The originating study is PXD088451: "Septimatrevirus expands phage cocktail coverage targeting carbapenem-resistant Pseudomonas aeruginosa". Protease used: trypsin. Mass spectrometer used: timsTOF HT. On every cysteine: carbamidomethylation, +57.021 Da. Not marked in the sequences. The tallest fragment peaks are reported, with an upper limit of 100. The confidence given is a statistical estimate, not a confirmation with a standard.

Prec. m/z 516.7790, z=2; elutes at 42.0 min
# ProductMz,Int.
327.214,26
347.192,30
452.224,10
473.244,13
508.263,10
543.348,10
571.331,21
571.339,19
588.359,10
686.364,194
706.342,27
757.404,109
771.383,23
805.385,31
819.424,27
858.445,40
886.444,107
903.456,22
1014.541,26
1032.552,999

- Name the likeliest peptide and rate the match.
  GRLPFDAEK
Confidence: almost certain, 99%
Alternatives: none close

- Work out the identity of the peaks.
  y3 = 347.192; y6 = 706.342; y7 = 819.424; b3 = 327.214; b5 = 571.331; b6 = 686.364; b7 = 757.404; b8 = 886.444; a8 = 858.445; prec-NH3^2 = 508.263; prec = 1032.552

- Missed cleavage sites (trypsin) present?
  Yes; the enzyme missed 1, after R2.

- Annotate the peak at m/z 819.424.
  The m/z 819.424 peak is y7, meaning the last 7 residues (LPFDAEK), charge 1+.